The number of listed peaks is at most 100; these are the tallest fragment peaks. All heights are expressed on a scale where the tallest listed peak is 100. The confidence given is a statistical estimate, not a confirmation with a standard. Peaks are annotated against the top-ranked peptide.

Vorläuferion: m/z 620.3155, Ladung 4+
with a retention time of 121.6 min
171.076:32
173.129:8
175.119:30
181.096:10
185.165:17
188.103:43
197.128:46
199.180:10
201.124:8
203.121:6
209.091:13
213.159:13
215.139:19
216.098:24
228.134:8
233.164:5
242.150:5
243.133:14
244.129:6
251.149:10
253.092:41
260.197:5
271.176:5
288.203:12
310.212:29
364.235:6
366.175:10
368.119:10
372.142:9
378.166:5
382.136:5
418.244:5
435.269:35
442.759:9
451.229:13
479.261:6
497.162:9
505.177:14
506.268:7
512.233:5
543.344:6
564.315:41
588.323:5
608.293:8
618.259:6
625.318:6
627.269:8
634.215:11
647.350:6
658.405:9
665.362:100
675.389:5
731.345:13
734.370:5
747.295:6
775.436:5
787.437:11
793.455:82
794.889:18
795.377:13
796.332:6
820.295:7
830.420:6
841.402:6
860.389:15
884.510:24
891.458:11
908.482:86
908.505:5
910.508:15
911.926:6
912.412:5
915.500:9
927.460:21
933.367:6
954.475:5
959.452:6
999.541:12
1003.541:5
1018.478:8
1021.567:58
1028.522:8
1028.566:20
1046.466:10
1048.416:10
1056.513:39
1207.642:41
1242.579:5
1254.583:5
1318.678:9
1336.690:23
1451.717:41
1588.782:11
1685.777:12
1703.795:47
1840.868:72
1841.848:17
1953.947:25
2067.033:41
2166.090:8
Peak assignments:
175.119 y1
288.203 y2
435.269 y3
564.315 y4
665.362 y5
793.455 y6
908.482 y7
1021.567 y8
1207.642 y9
1336.690 y10
1451.717 y11
1588.782 y12
794.889 y12^2+
1703.795 y13
1840.868 y14
1953.947 y15
2067.033 y16
2166.090 y17
216.098 b2
775.436 b7
1685.777 b14
271.176 y2-NH3
418.244 y3-NH3
647.350 y5-H2O
891.458 y7-NH3
1318.678 y10-H2O
911.926 y14-H2O^2+
912.412 y14-NH3^2+
1254.583 b11-NH3
188.103 a2
185.165 internal-VL-CO
197.128 internal-PV
213.159 internal-VL
244.129 internal-DK
251.149 internal-LH
253.092 internal-HD
310.212 internal-PVL
364.235 internal-LLH
366.175 internal-LHD
368.119 internal-DHD
378.166 internal-TEF
382.136 internal-HDE
479.261 internal-LLHD
497.162 internal-DHDE
505.177 internal-HDHD
ID: NTPVLLHDHDEWLDKTEFLR
Posterior probability: 0.99
Share of listed intensity explained: 67%
Cleavages seen: 18 of 19
Precursor neutral mass: 2477.233 Da
Order not fixed by the main ion series: N1-T2

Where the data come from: Organism(s): Schistosoma mansoni. The sample: material: male head; time: adult, 45 days after mouse infection; sex: male. Proteolysis: trypsin.